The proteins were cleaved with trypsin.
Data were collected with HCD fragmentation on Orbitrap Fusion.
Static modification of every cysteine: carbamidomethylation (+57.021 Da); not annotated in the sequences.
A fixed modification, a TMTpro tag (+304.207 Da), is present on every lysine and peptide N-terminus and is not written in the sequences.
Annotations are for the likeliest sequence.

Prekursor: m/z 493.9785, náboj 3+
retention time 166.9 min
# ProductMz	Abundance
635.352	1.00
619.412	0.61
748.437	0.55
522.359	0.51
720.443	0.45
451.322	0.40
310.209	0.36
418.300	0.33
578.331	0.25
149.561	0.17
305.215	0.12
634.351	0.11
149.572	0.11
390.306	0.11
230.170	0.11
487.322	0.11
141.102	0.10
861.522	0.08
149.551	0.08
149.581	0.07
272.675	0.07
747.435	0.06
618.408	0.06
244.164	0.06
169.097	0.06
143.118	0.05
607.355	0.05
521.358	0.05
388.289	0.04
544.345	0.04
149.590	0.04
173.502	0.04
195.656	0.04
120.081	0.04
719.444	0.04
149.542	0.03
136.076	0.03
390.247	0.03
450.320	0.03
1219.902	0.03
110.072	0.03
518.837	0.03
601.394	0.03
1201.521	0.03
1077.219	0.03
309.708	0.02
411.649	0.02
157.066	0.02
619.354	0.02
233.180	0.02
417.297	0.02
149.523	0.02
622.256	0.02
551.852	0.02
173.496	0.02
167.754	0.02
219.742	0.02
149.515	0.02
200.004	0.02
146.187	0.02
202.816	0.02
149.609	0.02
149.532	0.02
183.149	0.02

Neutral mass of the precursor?
M = (m/z − 1.00728) × 3 = 1478.914 Da.

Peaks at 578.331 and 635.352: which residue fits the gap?
Subtraction gives 57.021, which matches the residue mass of glycine (G) (57.021).

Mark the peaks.
- y(1), 451.322
- y(2), 522.359
- y(3), 619.412
- y(3)^2+, 310.209
- b(1), 418.300
- b(2), 578.331
- b(3), 635.352
- b(4), 748.437
- b(5), 861.522
- a(1), 390.306
- a(3), 607.355
- a(4), 720.443
- internal PA-CO, 141.102
- internal PA, 169.097
- intact tag, 305.215

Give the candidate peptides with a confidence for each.
LCGILPAK (prob. 99%)